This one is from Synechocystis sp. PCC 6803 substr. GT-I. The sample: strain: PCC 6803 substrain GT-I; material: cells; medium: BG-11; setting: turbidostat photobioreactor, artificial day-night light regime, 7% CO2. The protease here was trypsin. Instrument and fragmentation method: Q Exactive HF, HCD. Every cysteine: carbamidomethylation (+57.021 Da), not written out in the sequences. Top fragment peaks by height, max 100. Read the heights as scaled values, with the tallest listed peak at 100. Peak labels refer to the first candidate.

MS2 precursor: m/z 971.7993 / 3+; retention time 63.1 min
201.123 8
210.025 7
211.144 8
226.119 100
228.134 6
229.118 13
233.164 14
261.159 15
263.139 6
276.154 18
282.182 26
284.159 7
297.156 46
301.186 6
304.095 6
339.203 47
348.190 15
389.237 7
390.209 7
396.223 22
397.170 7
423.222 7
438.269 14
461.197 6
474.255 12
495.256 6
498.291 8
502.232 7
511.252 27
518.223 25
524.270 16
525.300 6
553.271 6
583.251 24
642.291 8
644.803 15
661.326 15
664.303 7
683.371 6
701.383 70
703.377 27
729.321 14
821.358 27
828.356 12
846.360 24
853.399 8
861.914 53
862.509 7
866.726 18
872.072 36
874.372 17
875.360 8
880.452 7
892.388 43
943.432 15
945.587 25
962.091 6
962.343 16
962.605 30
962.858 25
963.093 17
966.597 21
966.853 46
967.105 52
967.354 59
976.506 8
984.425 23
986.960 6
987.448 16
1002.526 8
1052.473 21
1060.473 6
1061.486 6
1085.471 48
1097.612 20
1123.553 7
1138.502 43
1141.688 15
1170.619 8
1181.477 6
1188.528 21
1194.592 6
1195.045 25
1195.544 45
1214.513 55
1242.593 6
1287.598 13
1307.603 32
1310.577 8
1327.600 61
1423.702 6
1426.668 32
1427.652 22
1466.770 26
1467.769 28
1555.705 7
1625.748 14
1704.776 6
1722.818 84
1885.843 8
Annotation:
276.154 → y2
423.222 → y3
524.270 → y4
661.326 → y5
821.358 → y6
984.425 → y7
1085.471 → y8
1214.513 → y9
1327.600 → y10
664.303 → y10++
1426.668 → y11
1625.748 → y13
1722.818 → y14
861.914 → y14++
943.432 → y15++
986.960 → y16++
1052.473 → y17++
1138.502 → y19++
1195.045 → y20++
1307.603 → y22++
872.072 → y22+++
525.300 → b5
1195.544 → b21++
1310.577 → y10-NH3
853.399 → y14-NH3++
282.182 → b3-H2O
297.156 → int. PAQ
304.095 → int. GDM
339.203 → int. IPQ
396.223 → int. PQIG
511.252 → int. PQIGD
642.291 → int. PQIGDM
Peptide call: VSIPQIGDMSYPAQVLETYCHTFEK
Probability: 99%
Elemental formula: C130H197N31O41S2
Precursor error: +1.2 ppm
Intensity explained: 44%
Bond coverage: 18 of 24
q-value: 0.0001
From protein: Mannose-1-phosphate guanyltransferase (sll1496, P74589)
Residues: 516-540
Taxon: Synechocystis sp.
Measured neutral mass: 2912.376 Da
Order not fixed by the main ion series: V1-I3, P4-Q5, G7-D8, A13-Q14, E24-K25